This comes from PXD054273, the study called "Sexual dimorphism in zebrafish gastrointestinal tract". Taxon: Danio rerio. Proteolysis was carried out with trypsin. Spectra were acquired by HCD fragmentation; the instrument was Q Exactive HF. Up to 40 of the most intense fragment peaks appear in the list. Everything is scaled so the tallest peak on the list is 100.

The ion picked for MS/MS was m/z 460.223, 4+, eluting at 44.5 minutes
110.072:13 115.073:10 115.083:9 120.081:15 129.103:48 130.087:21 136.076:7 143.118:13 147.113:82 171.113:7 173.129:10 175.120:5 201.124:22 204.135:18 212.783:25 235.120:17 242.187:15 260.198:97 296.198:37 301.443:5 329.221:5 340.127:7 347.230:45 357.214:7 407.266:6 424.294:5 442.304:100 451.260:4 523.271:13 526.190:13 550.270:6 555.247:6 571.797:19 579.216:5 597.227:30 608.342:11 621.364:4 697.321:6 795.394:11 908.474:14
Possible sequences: {"VAGEHSDPHLSDFLEGK": 0.90}
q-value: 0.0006; Measured neutral mass: 1836.863 Da; Order not fixed by the main ion series: V1-A2, G3-D7, S11-E15
Interpreted peaks: 147.113 (y1) | 204.135 (y2) | 795.394 (y7) | 908.474 (y8) | 523.271 (y9²⁺) | 571.797 (y10²⁺) | 171.113 (b2) | 129.103 (y1-H2O) | 130.087 (y1-NH3) | 143.118 (a2) | 340.127 (int(HSD)) | 110.072 (H immonium) | 120.081 (F immonium)